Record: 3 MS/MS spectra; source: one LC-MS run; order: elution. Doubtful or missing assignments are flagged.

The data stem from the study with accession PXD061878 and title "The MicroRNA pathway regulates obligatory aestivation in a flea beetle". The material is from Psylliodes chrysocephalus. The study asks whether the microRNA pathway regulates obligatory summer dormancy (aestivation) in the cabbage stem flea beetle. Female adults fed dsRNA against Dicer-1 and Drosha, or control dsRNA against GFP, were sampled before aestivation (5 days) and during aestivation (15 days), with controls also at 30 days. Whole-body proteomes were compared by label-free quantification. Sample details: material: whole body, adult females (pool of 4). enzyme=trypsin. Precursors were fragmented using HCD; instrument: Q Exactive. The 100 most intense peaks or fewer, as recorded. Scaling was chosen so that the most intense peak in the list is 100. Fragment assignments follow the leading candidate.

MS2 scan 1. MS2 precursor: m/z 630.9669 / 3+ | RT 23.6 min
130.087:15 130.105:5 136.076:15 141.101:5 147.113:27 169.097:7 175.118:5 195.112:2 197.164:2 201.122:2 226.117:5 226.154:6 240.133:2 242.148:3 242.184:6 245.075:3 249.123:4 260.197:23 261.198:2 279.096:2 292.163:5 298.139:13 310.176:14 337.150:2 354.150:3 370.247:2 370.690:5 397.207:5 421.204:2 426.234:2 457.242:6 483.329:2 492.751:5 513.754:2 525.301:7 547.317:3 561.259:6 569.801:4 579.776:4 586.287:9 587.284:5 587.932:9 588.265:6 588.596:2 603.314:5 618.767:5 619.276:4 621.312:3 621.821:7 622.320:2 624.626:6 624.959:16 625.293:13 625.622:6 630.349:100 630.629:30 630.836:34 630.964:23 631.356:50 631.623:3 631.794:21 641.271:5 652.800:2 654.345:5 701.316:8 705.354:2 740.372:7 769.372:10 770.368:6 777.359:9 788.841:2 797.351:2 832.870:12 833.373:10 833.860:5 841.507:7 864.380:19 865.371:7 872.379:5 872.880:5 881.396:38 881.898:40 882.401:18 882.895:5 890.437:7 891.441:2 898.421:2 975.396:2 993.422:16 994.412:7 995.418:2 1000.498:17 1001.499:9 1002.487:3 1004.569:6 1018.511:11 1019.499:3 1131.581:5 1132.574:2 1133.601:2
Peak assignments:
* 147.113 = y1
* 310.176 = y2
* 457.242 = y3
* 586.287 = y4
* 701.316 = y5
* 864.380 = y6
* 993.422 = y7
* 561.259 = y8^2+
* 618.767 = y9^2+
* 797.351 = y12^2+
* 832.870 = y13^2+
* 881.396 = y14^2+
* 587.932 = y14^3+
* 226.154 = b2
* 426.234 = b4
* 525.301 = b5
* 654.345 = b6
* 769.372 = b7
* 513.754 = b9^2+
* 652.800 = b11^2+
* 872.379 = b14^2+
* 130.087 = y1-NH3
* 292.163 = y2-H2O
* 975.396 = y7-H2O
* 788.841 = y12-NH3^2+
* 624.626 = parent-H2O^3+
* 624.959 = parent-NH3^3+
* 630.629 = parent^3+
* 141.101 = internal-PA-CO
* 169.097 = internal-PA
* 245.075 = internal-ED
* 279.096 = internal-YD
* 298.139 = internal-PAE
* 397.207 = internal-PAEV
* 421.204 = internal-KEY
* 136.076 = immonium Y
* 588.265 = y14^3+ M+1
* 588.596 = y14^3+ M+2
* 625.293 = parent-NH3^3+ M+1
* 625.622 = parent-NH3^3+ M+2
* 630.964 = parent^3+ M+1
* 770.368 = b7 M+1
* 833.373 = y13^2+ M+1
* 872.880 = b14^2+ M+1
* 881.898 = y14^2+ M+1
* 882.401 = y14^2+ M+2
* 882.895 = y14^2+ M+3
Match: KPAEVEDKEYDEFYK picked at isotope +1 [0.99]
From protein: Heat shock protein 83 (PSYICH_LOCUS3744, A0A9P0CMD7)
Taxon: Psylliodes chrysocephalus
Precursor neutral mass: 1889.879 Da (M+1 peak)
Order not fixed by the main ion series: none

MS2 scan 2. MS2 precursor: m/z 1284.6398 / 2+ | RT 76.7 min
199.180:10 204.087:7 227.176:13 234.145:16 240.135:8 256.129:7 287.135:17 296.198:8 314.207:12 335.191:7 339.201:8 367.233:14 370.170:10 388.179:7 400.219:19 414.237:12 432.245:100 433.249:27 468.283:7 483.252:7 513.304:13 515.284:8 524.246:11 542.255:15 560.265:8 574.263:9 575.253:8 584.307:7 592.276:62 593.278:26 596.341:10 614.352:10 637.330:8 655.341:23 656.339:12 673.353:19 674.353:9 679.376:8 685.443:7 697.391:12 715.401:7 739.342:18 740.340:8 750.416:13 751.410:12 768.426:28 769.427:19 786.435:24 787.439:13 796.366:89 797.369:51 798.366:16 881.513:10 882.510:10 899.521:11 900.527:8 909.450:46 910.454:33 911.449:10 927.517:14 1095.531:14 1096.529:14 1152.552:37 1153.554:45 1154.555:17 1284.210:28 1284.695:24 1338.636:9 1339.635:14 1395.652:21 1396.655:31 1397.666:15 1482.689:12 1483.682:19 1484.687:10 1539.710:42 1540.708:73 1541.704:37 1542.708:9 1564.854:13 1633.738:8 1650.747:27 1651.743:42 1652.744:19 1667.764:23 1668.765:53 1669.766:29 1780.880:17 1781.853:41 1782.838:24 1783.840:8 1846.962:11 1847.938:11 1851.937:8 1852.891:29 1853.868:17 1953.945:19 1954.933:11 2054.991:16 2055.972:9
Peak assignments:
* 234.145 = y2
* 335.191 = y3
* 432.245 = y4
* 592.276 = y5
* 739.342 = y6
* 796.366 = y7
* 909.450 = y8
* 1095.531 = y9
* 1152.552 = y10
* 1338.636 = y11
* 1395.652 = y12
* 1482.689 = y13
* 1539.710 = y14
* 1668.765 = y15
* 1781.853 = y16
* 1852.891 = y17
* 227.176 = b2
* 314.207 = b3
* 513.304 = b5
* 614.352 = b6
* 715.401 = b7
* 786.435 = b8
* 899.521 = b9
* 414.237 = y4-H2O
* 574.263 = y5-H2O
* 575.253 = y5-NH3
* 1650.747 = y15-H2O
* 296.198 = b3-H2O
* 367.233 = b4-H2O
* 596.341 = b6-H2O
* 697.391 = b7-H2O
* 768.426 = b8-H2O
* 881.513 = b9-H2O
* 199.180 = a2
* 287.135 = internal-SAQ
* 400.219 = internal-LSAQ
* 433.249 = y4 M+1
* 593.278 = y5 M+1
* 740.340 = y6 M+1
* 769.427 = b8-H2O M+1
* 787.439 = b8 M+1
* 797.369 = y7 M+1
* 798.366 = y7 M+2
* 882.510 = b9-H2O M+1
* 900.527 = b9 M+1
* 910.454 = y8 M+1
* 911.449 = y8 M+2
* 1096.529 = y9 M+1
* 1153.554 = y10 M+1
* 1154.555 = y10 M+2
* 1339.635 = y11 M+1
* 1396.655 = y12 M+1
* 1397.666 = y12 M+2
* 1483.682 = y13 M+1
* 1484.687 = y13 M+2
* 1540.708 = y14 M+1
* 1541.704 = y14 M+2
* 1542.708 = y14 M+3
* 1651.743 = y15-H2O M+1
* 1652.744 = y15-H2O M+2
* 1669.766 = y15 M+1
Match: LLSAQTTAIQ[+0.9840]GSGWGWLGFC[+57.0215]PTSK picked at isotope +1 [0.50]; else LLSAQTTAIQGSGWGWLGFC[+57.0215]PTSK picked at isotope +2 [0.35]
Deamidation and a 13C precursor both add about 1 Da.
From protein: Superoxide dismutase (PSYICH_LOCUS7452, A0A9P0CQ10)
Taxon: Psylliodes chrysocephalus
Precursor neutral mass: 2567.265 Da (M+1 peak)

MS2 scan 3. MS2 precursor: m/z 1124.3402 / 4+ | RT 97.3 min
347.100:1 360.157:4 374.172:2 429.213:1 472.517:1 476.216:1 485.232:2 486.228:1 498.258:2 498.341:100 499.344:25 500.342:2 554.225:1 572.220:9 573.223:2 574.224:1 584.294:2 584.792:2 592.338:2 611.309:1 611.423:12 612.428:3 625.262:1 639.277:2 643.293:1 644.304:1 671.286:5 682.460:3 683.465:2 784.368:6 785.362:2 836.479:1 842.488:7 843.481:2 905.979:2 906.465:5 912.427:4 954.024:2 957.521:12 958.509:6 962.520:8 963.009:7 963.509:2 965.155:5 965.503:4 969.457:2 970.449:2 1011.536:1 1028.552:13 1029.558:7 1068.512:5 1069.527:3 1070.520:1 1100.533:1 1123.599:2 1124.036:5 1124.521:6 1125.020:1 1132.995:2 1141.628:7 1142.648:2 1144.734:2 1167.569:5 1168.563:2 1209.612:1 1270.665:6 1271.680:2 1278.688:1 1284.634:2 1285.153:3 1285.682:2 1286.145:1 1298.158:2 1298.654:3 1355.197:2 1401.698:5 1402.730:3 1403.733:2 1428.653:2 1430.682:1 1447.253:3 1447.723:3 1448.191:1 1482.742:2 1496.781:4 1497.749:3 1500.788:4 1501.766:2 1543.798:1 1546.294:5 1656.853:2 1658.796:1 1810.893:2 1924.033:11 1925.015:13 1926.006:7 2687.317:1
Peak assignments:
* 498.341 = y4
* 611.423 = y5
* 682.460 = y6
* 842.488 = y7
* 957.521 = y8
* 1028.552 = y9
* 1141.628 = y10
* 1270.665 = y11
* 1401.698 = y12
* 1500.788 = y13
* 1656.853 = y15
* 1284.634 = y23^2+
* 476.216 = b5
* 639.277 = b6
* 905.979 = b16^2+
* 1924.033 = b17
* 962.520 = b17^2+
* 1011.536 = y9-NH3
* 347.100 = internal-ADC[+57.0215]
* 360.157 = internal-VME
* 374.172 = internal-MEL
* 572.220 = internal-PPMMD
* 671.286 = internal-PPMMDV
* 499.344 = y4 M+1
* 500.342 = y4 M+2
* 573.223 = internal-PPMMD M+1
* 574.224 = internal-PPMMD M+2
* 612.428 = y5 M+1
* 683.465 = y6 M+1
* 1029.558 = y9 M+1
Match: GDVFGYEQPLILHLLDIPPMMDVLQGVVMELADC[+57.0215]AIPLLR picked at isotope +3 [0.75]; else GDVFGYEQPLILHLLDIPPMMDVLQ[+0.9840]GVVMELADC[+57.0215]AIPLLR picked at isotope +2 [0.10]
Deamidation and a 13C precursor both add about 1 Da.
From protein: Malate dehydrogenase (PSYICH_LOCUS7078, A0A9P0GDA6)
Taxon: Psylliodes chrysocephalus
Precursor neutral mass: 4493.332 Da (M+3 peak)